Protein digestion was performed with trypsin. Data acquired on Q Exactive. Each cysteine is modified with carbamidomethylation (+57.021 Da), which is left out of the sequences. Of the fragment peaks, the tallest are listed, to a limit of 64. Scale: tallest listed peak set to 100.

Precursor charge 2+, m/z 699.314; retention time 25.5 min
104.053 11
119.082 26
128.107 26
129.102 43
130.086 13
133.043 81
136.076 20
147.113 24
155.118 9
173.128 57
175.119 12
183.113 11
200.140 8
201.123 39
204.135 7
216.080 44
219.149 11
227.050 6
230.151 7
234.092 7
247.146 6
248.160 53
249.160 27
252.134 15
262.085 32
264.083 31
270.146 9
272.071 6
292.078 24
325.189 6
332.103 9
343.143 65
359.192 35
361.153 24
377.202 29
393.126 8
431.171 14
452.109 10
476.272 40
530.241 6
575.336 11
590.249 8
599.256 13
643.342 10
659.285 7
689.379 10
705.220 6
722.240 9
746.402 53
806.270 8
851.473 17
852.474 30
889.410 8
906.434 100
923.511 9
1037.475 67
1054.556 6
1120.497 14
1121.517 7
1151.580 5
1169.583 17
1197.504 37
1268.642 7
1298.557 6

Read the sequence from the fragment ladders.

The precursor ion at m/z 699.314 carries charge 2+, so its neutral mass is 1396.613 Da.

y-ion ladder, read starting at the C-terminus, from H2O plus a proton (19.018):
y1 147.113: +128.095 = K
y2 248.160: +101.047 = T
y3 377.202: +129.042 = E
y4 476.272: +99.070 = V
y5 575.336: +99.064 = V
y6 689.379: +114.043 = N
y7 746.402: +57.023 = G
y8 906.434: +160.032 = C(+57.02)
y9 1037.475: +131.041 = M
y10 1197.504: +160.029 = C(+57.02)
y11 1298.557: +101.053 = T
Going from the last y ion to the whole peptide (MH+): 99.06 = V

The b series goes from the N-terminus, and its starting value is a proton (1.007):
b2 201.123: +200.116 = a gap (could be L/I + S, or T + V, in either order)
b3 361.153: +160.030 = C(+57.02)

The matching sequence is VTCMCGNVVETK, which has a calculated mass of 1396.615 Da.

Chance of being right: 99%
Fragment annotation:
906.434,y8+
133.043,immonium C(cam)
1037.475,y9+
343.143,b3-H2O+
173.128,a2+
746.402,y7+
248.160,y2+
129.102,y1-H2O+
476.272,y4+
201.123,b2+
1197.504,y10+
359.192,y3-H2O+
262.085,int. TC
264.083,int. CM-CO
377.202,y3+
292.078,int. CM
147.113,y1+
361.153,b3+
431.171,int. CGNV
599.256,y10++
130.086,y1-NH3+
575.336,y5+
104.053,immonium M
183.113,b2-H2O+
689.379,y6+
452.109,int. CMC
332.103,int. CGN
889.410,y8-NH3+
590.249,y10-H2O++
393.126,int. TCM
234.092,int. TC-CO
230.151,y2-H2O+
1298.557,y11+